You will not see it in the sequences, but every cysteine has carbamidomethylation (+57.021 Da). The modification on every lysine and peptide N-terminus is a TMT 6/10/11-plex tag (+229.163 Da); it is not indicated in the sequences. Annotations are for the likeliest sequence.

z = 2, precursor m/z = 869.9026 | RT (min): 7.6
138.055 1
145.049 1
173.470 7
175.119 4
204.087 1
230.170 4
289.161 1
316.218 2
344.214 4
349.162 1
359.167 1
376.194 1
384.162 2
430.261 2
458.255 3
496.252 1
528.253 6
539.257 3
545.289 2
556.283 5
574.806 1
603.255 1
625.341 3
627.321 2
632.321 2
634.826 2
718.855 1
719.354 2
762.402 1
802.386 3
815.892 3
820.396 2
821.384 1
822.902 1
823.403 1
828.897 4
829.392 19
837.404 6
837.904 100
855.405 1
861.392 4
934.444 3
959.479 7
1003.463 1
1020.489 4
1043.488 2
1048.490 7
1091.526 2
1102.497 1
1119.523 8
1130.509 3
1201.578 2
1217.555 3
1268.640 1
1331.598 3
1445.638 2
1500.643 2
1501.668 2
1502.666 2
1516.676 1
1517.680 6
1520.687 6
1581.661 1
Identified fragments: 175.12 = y1 +R, 289.16 = y2 +N, 376.19 = y3 +S, 344.21 = b1 +N, 458.26 = b2 +N, 545.29 = b3 +S, 632.32 = b4 +S, 719.35 = b5 +S, 820.40 = b6 +T, 934.44 = b7 +N, 1048.49 = b8 +N, 1119.52 = b9 +A, 359.17 = y3-NH3, 556.28 = y5-CH4SO, 603.26 = y5-NH3, 627.32 = y6-CH4SO, 855.41 = y8-CH4SO, 1043.49 = y10-CH4SO, 1217.56 = y12-CH4SO, 1331.60 = y13-CH4SO, 802.39 = b6-H2O, 1102.50 = b9-NH3, 316.22 = a1, 430.26 = a2, 1020.49 = a8, 1091.53 = a9, 837.90 = prec-CH4SO²⁺, 861.39 = prec-NH3²⁺, 230.17 = whole tag
Possible peptides: {"NNSSSTNNAPM[Oxidation]SNR": "near certain"}
Modifications: oxidation on M11
Elemental formula: C63[13C]4H112N23[15N]O28S
Monoisotopic mass: 1737.7903 Da
Explained intensity: 63%
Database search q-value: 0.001
Protein's organism: Chaetomium thermophilum
Neutral mass: 1737.791 Da
Residues the ladder does not order: P10-M11

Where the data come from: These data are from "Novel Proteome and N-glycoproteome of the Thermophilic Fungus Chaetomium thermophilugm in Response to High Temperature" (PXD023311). The analysed material came from Thermochaetoides thermophila. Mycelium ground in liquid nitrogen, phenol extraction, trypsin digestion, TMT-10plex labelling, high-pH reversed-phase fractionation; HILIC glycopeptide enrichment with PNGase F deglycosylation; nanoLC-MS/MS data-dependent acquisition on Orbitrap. Experimental condition: strain: CGMCC 3.17990; material: mycelium; medium: CCM medium; time: 3 days growth; temperature: 30, 50 and 55 °C mixed in one TMT set; fraction: 3. Protease for the digest: trypsin. Fragment spectra were generated by HCD and measured on Q Exactive Plus.